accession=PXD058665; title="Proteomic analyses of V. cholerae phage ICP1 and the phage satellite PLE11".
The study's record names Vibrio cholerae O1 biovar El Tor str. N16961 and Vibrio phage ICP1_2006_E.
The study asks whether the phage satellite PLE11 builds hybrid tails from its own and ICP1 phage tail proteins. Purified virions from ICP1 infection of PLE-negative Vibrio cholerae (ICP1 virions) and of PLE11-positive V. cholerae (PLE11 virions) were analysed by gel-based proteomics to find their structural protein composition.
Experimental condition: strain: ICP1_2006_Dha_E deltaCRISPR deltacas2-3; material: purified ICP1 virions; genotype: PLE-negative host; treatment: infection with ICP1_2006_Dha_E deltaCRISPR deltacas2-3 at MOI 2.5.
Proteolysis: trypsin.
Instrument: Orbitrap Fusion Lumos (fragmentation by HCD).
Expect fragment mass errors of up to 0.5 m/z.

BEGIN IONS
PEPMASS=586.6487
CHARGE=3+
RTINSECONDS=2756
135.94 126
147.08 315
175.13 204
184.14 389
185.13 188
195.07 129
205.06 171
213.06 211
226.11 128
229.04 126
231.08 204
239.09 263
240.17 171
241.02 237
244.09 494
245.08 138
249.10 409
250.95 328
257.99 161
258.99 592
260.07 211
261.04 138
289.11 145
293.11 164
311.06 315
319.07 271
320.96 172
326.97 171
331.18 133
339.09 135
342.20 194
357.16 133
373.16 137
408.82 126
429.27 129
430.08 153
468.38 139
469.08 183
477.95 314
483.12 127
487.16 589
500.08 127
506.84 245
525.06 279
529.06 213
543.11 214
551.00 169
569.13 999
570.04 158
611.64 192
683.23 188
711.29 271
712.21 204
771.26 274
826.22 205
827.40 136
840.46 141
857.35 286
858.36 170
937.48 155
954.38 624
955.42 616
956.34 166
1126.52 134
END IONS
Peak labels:
147.08,y1 +K
244.09,y2 +P
373.16,y3 +E
430.08,y4 +G
857.35,y8
429.27,y8^2+
954.38,y9 +P
477.95,y9^2+
319.07,y9^3+
357.16,b3 +VKE
226.11,y2-H2O
339.09,b3-H2O
858.36,y8 M+1
Proposed peptide: VKEEFGNPSAIRGEPK
Estimated probability: 90%
Intensity explained: 22% | Bond coverage: 7 of 15 | Source protein: Uncharacterized protein ORF124 (ORF124, F1D1E7) | Neutral mass: 1756.924 Da